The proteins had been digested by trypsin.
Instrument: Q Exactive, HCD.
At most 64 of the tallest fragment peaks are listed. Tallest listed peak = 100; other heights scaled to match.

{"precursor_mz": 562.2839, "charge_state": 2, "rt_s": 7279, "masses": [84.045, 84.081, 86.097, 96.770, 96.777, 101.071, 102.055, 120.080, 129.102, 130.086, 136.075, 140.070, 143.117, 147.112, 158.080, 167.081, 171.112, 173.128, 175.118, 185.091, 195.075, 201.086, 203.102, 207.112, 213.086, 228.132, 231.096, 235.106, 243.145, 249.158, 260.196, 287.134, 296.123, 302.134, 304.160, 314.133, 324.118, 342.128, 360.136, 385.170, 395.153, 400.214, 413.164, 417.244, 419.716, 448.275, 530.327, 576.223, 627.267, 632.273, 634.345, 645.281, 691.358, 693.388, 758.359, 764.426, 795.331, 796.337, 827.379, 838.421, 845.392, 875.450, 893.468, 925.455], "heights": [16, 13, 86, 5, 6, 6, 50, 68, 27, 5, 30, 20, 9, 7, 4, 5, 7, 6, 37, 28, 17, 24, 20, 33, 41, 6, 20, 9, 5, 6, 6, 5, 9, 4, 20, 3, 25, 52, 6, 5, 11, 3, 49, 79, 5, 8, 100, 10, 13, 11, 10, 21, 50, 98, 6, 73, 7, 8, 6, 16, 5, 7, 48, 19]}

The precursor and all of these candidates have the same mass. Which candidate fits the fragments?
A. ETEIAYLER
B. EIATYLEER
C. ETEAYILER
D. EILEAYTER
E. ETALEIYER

Choice C (ETEAYILER).

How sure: almost certain, 99%
Peaks accounted for:
84.045	Imm-E-18
86.097	Imm-L/I
102.055	a1
136.075	Imm-Y
175.118	y1
201.086	internal EA
203.102	a2
207.112	internal AY-28
213.086	b2-18
231.096	b2
235.106	internal AY
287.134	y2-17
302.134	internal TEA
304.160	y2
342.128	b3-18
360.136	b3
400.214	y3-17
413.164	b4-18
417.244	y3
530.327	y4
576.223	b5-18
693.388	y5
764.426	y6
875.450	y7-18
893.468	y7